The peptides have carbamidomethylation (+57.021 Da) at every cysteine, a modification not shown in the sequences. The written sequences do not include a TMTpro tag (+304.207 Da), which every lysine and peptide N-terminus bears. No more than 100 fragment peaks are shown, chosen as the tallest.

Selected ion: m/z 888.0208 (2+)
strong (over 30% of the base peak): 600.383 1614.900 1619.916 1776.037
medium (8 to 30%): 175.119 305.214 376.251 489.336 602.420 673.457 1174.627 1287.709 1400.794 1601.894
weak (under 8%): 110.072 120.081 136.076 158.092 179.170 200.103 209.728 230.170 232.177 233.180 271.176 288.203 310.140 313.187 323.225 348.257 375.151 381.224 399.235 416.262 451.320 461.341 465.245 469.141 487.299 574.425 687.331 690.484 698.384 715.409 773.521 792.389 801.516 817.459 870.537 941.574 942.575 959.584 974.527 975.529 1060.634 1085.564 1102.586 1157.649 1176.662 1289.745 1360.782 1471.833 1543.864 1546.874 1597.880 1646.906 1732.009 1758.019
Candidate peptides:
1. ALIAQSATDIAQIR 0.99
Molecular formula: C71[13C]7H136N20[15N]2O24
Precursor neutral mass: 1774.027 Da
Stretches of unproven order: S6-A7
Explained peaks:
| m/z | ion |
|---|---|
| 175.12 | y(1) |
| 288.20 | y(2) |
| 416.26 | y(3) |
| 487.30 | y(4) |
| 600.38 | y(5) |
| 715.41 | y(6) |
| 974.53 | y(9) |
| 1102.59 | y(10) |
| 376.25 | b(1) |
| 489.34 | b(2) |
| 602.42 | b(3) |
| 673.46 | b(4) |
| 801.52 | b(5) |
| 959.58 | b(7) |
| 1060.63 | b(8) |
| 158.09 | y(1)-NH3 |
| 271.18 | y(2)-NH3 |
| 399.24 | y(3)-NH3 |
| 698.38 | y(6)-NH3 |
| 1085.56 | y(10)-NH3 |
| 870.54 | b(6)-H2O |
| 941.57 | b(7)-H2O |
| 1157.65 | b(9)-H2O |
| 348.26 | a(1) |
| 461.34 | a(2) |
| 574.43 | a(3) |
| 773.52 | a(5) |
| 313.19 | internal IAQ |
| 375.15 | internal SATD |
| 305.21 | intact tag |

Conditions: Biological source: Python bivittatus. Recorded for this sample: material: heart ventricle tissue; mixed: pooled feeding timepoints (TMT multiplex). The digest was prepared with trypsin. Spectra were acquired on Q Exactive HF-X. The software merged each recognised isotope cluster into one peak at charge 1.